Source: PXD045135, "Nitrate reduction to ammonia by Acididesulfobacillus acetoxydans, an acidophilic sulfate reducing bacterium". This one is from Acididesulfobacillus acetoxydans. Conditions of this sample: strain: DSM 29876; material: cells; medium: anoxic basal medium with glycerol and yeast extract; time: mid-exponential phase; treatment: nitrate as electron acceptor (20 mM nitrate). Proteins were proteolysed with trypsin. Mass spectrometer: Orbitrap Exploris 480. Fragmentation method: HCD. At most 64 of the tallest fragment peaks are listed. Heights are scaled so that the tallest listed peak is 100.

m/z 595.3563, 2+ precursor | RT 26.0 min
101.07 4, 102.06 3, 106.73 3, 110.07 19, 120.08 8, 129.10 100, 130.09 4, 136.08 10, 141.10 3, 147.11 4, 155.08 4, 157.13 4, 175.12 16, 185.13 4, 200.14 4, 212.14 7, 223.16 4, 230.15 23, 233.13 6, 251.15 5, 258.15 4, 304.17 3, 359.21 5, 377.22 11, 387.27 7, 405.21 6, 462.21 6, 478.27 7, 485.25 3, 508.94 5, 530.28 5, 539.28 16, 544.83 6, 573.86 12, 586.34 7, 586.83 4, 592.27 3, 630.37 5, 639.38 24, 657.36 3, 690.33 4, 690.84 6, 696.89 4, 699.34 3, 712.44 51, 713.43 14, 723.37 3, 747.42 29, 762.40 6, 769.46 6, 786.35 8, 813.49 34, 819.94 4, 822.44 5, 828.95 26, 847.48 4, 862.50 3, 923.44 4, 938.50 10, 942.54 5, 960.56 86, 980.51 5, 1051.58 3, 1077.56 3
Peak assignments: 175.12: y1; 387.27: y3; 712.44: y6; 813.49: y7; 960.56: y8; 544.83: y9^2; 230.15: b2; 377.22: b3; 478.27: b4; 942.54: y8-H2O; 212.14: b2-H2O; 359.21: b3-H2O; 120.08: imm F
Match: TKFTPLDLVR
Match probability: 0.99
Modifications: none
Molecular formula: C55H92N14O15
Backbone bonds with an ion: 6 of 9
Source protein: DNA polymerase I (polA, A0A8S0WPX1)
Organism: Acididesulfobacillus acetoxydans